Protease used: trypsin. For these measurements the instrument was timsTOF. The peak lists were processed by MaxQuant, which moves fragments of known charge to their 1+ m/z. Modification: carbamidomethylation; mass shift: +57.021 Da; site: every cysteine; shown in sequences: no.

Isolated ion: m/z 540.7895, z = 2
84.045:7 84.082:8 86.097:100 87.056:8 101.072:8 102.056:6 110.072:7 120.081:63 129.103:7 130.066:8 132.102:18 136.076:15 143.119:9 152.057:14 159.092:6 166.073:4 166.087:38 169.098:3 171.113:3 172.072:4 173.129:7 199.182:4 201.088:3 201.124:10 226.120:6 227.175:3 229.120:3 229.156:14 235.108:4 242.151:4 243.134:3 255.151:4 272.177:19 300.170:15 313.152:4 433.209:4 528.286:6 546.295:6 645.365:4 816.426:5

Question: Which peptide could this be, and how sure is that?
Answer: TPFSLVGNVF (confidence 99%)

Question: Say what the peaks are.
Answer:
| m/z | ion |
|---|---|
| 166.087 | y1 |
| 433.209 | b4 |
| 546.295 | b5 |
| 645.365 | b6 |
| 816.426 | b8 |
| 528.286 | b5-H2O |
| 171.113 | a2 |
| 172.072 | int GN |
| 173.129 | int SL-CO |
| 201.124 | int SL |
| 235.108 | int FS |
| 86.097 | immonium L/I |
| 87.056 | immonium N |
| 120.081 | immonium F |

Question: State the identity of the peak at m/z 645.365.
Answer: The peak at m/z 645.365 comes from b6, that is, the first 6 residues (TPFSLV), charge 1+.

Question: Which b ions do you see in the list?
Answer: b4, b5, b6 and b8.